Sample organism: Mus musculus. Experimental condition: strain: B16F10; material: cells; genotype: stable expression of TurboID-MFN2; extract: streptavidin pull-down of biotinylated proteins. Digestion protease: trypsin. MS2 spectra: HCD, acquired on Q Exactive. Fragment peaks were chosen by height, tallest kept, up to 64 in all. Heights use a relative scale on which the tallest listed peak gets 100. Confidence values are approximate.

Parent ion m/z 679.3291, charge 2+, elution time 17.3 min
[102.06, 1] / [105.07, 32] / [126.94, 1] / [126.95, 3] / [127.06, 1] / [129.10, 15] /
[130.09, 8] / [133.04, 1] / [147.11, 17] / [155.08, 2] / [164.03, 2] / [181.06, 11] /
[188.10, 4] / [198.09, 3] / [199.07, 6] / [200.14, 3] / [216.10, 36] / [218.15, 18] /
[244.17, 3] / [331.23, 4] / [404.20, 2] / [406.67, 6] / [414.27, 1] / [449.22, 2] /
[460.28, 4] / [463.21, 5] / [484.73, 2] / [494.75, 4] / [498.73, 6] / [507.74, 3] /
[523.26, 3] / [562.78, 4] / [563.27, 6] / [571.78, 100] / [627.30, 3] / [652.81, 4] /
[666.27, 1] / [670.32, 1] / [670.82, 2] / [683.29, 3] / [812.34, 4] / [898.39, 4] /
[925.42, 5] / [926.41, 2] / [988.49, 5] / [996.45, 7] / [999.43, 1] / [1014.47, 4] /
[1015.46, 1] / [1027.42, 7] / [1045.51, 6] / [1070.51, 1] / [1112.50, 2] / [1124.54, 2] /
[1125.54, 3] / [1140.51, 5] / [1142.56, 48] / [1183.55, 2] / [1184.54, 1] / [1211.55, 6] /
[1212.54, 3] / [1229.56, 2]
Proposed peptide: SQPGPC(+57.02)RDEIAK
ID confidence: high, 99%
Mods: carbamidomethylation on C6 | Theoretical neutral mass: 1356.6456 Da | Precursor mass error: -1.4 ppm | Intensity explained: 74% | Protein's organism: Mus musculus | Stretches of unproven order: S1-Q2, P5-D8
Peak identities: 102.06: imm. E, 129.10: y1-H2O, 130.09: y1-NH3, 133.04: imm. C(cam), 147.11: y1, 155.08: PG internal, 188.10: a2, 198.09: b2-H2O, 199.07: b2-NH3, 200.14: y2-H2O, 216.10: b2, 218.15: y2, 331.23: y3, 449.22: b5-H2O, 460.28: y4, 494.75: y8(2+), 523.26: y9(2+), 562.78: y10-H2O(2+), 563.27: y10-NH3(2+), 571.78: y10(2+), 627.30: y11-NH3(2+), 670.32: parent-H2O(2+), 670.82: parent-NH3(2+), 683.29: PGPC(+57.02)RD internal, 898.39: b8, 988.49: y8, 999.43: a9, 1027.42: b9, 1045.51: y9, 1125.54: y10-NH3, 1140.51: b10, 1142.56: y10, 1183.55: a11, 1211.55: b11